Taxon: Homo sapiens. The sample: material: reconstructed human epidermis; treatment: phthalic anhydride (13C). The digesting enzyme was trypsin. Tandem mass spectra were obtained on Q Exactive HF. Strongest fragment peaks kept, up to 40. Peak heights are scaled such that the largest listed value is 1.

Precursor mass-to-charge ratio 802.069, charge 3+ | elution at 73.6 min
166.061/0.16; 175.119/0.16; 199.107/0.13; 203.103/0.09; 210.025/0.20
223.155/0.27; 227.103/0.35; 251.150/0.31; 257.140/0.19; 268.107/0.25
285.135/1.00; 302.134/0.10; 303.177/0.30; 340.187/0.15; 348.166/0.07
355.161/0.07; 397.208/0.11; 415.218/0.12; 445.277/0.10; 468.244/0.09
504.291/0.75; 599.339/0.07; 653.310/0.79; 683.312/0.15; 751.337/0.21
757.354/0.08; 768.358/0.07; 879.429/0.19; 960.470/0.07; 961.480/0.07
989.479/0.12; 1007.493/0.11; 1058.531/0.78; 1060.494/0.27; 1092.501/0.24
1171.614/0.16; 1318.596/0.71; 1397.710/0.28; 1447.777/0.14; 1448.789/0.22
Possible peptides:
#1 HLDQQEKQPELPEQQMGQLK - 90%
Chemical formula: C102H166N30O35S | Calculated mass: 2403.1853 Da | Intensity explained: 31% | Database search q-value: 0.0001 | Observed mass: 2403.185 Da | Stretches of unproven order: H1-L2, D3-E6, P9-E10, E13-M16, G17-K20
Fragment annotation:
- 223.16: a2
- 251.15: b2
- 340.19: internal PEL
- 348.17: b3-H2O
- 355.16: internal QPE
- 445.28: y4
- 468.24: internal QPEL
- 751.34: b6
- 879.43: b7
- 961.48: y8
- 989.48: b8-H2O
- 1007.49: b8
- 1058.53: y9
- 1171.61: y10
- 1397.71: y12